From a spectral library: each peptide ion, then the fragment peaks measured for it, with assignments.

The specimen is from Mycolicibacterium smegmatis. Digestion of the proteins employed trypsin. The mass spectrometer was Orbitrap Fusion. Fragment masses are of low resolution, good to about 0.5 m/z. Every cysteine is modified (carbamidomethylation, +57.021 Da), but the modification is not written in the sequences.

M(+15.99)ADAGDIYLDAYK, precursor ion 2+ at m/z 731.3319
127.15 388
129.07 482 y1-18
130.09 396
136.14 505 Y immonium
147.14 431 y1
155.10 323
157.13 177
159.11 502
169.10 239
171.12 195
173.11 368
175.15 491
183.16 280
185.13 206
186.14 170
187.14 439
191.09 999 a2
197.16 170
199.23 229
201.11 223 b2-18
215.16 271
219.11 735 b2
227.13 195
242.06 287
244.13 215
252.13 219
254.18 694
270.16 346
272.15 422
298.18 287
310.26 403 y2
334.18 526 b3
341.11 191
355.22 191
357.26 227
359.17 198
381.27 512 y3
405.07 163 b4
488.97 202
496.28 554 y4
516.39 196
529.35 166 y9^2+
589.33 166
609.32 390 y5
630.38 185
635.29 207
657.28 182
663.10 163
679.42 168
690.27 233 b7
738.49 170
750.37 200
772.40 633 y6
773.37 196 y6 M+1
830.43 213
833.53 167
885.52 277 y7
976.54 563
977.50 222
1057.55 521 y9
1058.58 225 y9 M+1
1077.60 340
1128.59 317 y10
1243.59 262 y11
ID confidence: secure, 99%

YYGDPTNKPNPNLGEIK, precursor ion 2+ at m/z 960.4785
129.17 490 y1-18
130.03 231
136.11 590
147.08 324 y1
175.18 508
187.07 170
214.11 161
226.25 173
243.21 170 y2-17
260.31 259 y2
295.17 181
296.22 198
299.19 999 a2
300.23 254
313.14 235
314.16 179
327.16 360 b2
336.14 332
355.07 150
387.18 167
406.21 170
441.19 242
442.20 176
446.27 372 y4
448.39 190
460.20 194
499.29 262 b4
506.25 185
516.34 172
559.45 282 y5
604.50 179
624.47 214 b11^2+
643.01 182
644.27 181
652.22 269
655.30 168
663.57 175
698.59 164
702.53 155
711.57 781 y13^2+
712.40 262
759.42 204
769.10 163 y14^2+
770.57 631 y7
771.58 181 y7 M+1
772.48 157
797.71 289 y15^2+
811.63 263
828.45 621
829.40 277
830.51 190
835.60 189
865.50 353
892.47 286
893.43 373
897.57 661
928.62 292
929.54 490
981.57 874 y9
982.55 530 y9 M+1
1028.71 171
1109.59 181 y10
1162.62 200
1421.84 214 y13
ID confidence: secure, 99%